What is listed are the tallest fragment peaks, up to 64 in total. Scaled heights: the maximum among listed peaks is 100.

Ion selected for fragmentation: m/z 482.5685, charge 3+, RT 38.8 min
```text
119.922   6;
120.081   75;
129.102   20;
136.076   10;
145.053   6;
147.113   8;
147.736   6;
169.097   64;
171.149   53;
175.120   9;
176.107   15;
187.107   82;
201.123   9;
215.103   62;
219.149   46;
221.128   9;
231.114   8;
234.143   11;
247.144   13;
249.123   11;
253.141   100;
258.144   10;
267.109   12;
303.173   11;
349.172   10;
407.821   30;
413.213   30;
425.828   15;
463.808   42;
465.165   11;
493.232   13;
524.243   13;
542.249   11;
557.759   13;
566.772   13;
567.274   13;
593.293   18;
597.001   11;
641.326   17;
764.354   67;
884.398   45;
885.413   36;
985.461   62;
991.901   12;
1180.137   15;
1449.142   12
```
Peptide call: VDVFTDQVEHEK
Conf.: almost certain
Modifications: none | Chemical formula: C63H96N16O23 | Precursor mass error: +0.2 ppm | Share of listed intensity explained: 42% | From protein: E3 ubiquitin-protein ligase TRIM31 (TRIM31, Q9BZY9) | Species: Homo sapiens | Observed mass: 1444.684 Da
Peak labels:
120.081	imm F
129.102	y1-H2O
147.113	y1
187.107	a2
215.103	b2
258.144	y2-H2O
413.213	y3
493.232	y8 2+
524.243	y4-H2O
542.249	y4
557.759	y9-H2O 2+
566.772	y9 2+
567.274	y9 2+ M+1
641.326	y5
884.398	y7
985.461	y8

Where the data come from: Sample species: Homo sapiens. Enzymatic digestion was performed using trypsin. The data were collected using HCD fragmentation.